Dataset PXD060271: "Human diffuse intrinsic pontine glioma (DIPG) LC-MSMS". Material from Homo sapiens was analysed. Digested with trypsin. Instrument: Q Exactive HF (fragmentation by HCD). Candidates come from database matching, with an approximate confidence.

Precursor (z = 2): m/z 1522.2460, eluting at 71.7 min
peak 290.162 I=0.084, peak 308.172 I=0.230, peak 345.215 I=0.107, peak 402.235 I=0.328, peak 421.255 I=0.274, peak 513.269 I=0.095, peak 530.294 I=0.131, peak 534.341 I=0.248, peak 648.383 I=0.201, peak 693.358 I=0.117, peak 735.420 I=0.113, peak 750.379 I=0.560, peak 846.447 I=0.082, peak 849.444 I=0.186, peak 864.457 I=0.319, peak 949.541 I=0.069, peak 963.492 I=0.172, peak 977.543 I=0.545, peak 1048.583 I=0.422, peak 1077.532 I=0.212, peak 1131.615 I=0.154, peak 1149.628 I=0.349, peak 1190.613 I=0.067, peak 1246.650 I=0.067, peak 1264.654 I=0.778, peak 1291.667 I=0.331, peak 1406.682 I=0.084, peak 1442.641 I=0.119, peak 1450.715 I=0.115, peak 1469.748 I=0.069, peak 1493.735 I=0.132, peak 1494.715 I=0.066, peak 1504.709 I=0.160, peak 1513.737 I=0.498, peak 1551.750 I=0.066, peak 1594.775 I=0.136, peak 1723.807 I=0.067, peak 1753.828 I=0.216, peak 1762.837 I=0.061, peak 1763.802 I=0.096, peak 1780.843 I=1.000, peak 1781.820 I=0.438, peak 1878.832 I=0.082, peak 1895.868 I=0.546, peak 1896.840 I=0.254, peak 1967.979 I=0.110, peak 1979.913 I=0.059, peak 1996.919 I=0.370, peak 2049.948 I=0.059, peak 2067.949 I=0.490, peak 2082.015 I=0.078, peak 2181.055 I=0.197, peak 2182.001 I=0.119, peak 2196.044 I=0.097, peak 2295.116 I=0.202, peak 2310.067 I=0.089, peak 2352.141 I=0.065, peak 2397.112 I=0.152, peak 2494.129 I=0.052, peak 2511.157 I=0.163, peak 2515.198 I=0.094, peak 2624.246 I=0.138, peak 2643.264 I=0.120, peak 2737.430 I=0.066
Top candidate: HGIILNSEIATNGETSDTLNNVGYQGPTK
Confidence: 0.99
Mods: none; Chemical formula: C129H207N37O48; Calculated mass: 3042.4894 Da; Mass error: -3.9 ppm; Bonds covered: 24 of 28; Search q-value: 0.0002; Protein match: Leucine-rich repeat flightless-interacting protein 1 (LRRFIP1, Q32MZ4); Stretches of unproven order: H1-I3, P27-K29
Labelled peaks: 1780.843: y17 | 750.379: y7 | 977.543: b9 | 1513.737: precursor-NH3^2 | 1048.583: b10 | 1149.628: b11 | 1291.667: y12 | 402.235: y4 | 864.457: b8 | 421.255: b4 | 534.341: b5 | 308.172: b3 | 1077.532: y10 | 648.383: b6 | 849.444: y8 | 963.492: y9 | 1131.615: b11-H2O | 2624.246: b25-H2O | 1594.775: y15 | 1493.735: y14 | 530.294: y5 | 693.358: y6 | 735.420: b7 | 345.215: y3 | 1763.802: y17-NH3 | 513.269: y5-NH3 | 290.162: b3-H2O | 1406.682: y13 | 846.447: b8-H2O | 1246.650: b12-NH3 | 1723.807: y16 | 1190.613: y11 | 1762.837: y17-H2O | 2049.948: y20-NH3